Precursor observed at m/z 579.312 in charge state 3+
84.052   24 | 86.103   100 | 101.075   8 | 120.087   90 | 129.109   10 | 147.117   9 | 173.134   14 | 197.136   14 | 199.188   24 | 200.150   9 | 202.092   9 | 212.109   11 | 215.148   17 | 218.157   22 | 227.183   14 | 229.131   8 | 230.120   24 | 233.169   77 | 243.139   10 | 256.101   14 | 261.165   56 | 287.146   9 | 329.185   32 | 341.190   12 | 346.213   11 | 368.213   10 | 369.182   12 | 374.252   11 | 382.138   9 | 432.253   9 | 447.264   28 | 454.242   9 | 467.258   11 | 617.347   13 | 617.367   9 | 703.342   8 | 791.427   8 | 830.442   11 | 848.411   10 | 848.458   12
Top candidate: FLILDGTQGSSGLTQAK
Assignment confidence: 0.99
Calculated monoisotopic mass: 1734.9152 Da
Matched intensity: 48%
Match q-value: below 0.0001
Protein match: Signal recognition particle receptor FtsY (ftsY, O25458)
Position in protein: 209-225
Protein's organism: Helicobacter pylori
Annotation:
84.052   24 <unassigned> | 86.103   100 <unassigned> | 101.075   8 <Imm-Q> | 120.087   90 <a1> | 129.109   10 <unassigned> | 147.117   9 <y1> | 173.134   14 <unassigned> | 197.136   14 <unassigned> | 199.188   24 <unassigned> | 200.150   9 <unassigned> | 202.092   9 <unassigned> | 212.109   11 <unassigned> | 215.148   17 <unassigned> | 218.157   22 <y2> | 227.183   14 <unassigned> | 229.131   8 <unassigned> | 230.120   24 <unassigned> | 233.169   77 <a2> | 243.139   10 <unassigned> | 256.101   14 <unassigned> | 261.165   56 <b2> | 287.146   9 <unassigned> | 329.185   32 <y3-NH3> | 341.190   12 <unassigned> | 346.213   11 <y3> | 368.213   10 <unassigned> | 369.182   12 <unassigned> | 374.252   11 <b3> | 382.138   9 <unassigned> | 432.253   9 <unassigned> | 447.264   28 <y4> | 454.242   9 <unassigned> | 467.258   11 <unassigned> | 617.347   13 <unassigned> | 617.367   9 <y6> | 703.342   8 <unassigned> | 791.427   8 <y8> | 830.442   11 <y9-H2O> | 848.411   10 <unassigned> | 848.458   12 <y9>

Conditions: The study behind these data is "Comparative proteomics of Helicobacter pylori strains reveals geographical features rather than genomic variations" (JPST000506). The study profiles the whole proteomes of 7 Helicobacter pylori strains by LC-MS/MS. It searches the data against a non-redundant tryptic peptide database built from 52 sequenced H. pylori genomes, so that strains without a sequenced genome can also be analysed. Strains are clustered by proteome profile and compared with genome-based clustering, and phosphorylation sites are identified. Sample conditions: organism: Helicobacter pylori. Peptides were produced with trypsin as the protease.